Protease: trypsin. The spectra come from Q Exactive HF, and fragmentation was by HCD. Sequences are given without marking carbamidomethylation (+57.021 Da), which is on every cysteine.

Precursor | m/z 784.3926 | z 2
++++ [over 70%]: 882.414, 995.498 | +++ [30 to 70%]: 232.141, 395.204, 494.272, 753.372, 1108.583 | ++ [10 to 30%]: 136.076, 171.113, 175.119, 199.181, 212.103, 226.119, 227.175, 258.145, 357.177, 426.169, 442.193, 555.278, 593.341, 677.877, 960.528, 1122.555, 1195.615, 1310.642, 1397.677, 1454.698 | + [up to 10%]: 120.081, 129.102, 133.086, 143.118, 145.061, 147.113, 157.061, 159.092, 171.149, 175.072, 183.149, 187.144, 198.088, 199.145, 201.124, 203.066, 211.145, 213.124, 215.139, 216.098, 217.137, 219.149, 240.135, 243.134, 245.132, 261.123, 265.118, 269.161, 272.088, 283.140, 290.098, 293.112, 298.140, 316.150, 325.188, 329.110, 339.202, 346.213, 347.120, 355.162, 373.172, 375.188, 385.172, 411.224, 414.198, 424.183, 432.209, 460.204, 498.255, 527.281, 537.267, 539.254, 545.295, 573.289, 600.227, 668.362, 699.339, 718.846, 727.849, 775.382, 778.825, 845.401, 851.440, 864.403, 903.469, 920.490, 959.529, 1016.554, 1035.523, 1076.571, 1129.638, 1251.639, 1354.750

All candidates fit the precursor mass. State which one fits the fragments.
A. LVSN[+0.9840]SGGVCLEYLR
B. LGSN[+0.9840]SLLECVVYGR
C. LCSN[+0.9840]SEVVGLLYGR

Candidate B.

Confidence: 99%
Fragment assignments:
immonium Y 136.08
a_2 143.12
GS internal 145.06
b_2 171.11
VV-CO internal 171.15
SN[+0.9840]-CO internal 175.07
y_1 175.12
VV internal 199.15
LL-CO internal 199.18
SL internal 201.12
SN[+0.9840] internal 203.07
LE-CO internal 215.14
LL internal 227.18
y_2 232.14
b_3-H2O 240.14
LE internal 243.13
b_3 258.15
SN[+0.9840]S-H2O internal 272.09
SN[+0.9840]S internal 290.10
N[+0.9840]SL-H2O internal 298.14
N[+0.9840]SL internal 316.15
GSN[+0.9840]S internal 347.12
b_4-H2O 355.16
b_4 373.17
y_3 395.20
a_5 432.21
b_5-H2O 442.19
b_5 460.20
y_4 494.27
y_8^2+ 498.26
a_6 545.30
b_6-H2O 555.28
b_6 573.29
y_5 593.34
b_7-H2O 668.36
y_12^2+ 699.34
y_13-H2O^2+ 718.85
y_13^2+ 727.85
y_6 753.37
parent-H2O^2+ 775.38
y_7-H2O 864.40
y_7 882.41
y_8 995.50
y_9 1108.58
y_10 1195.62
y_11 1310.64
y_12 1397.68
y_13 1454.70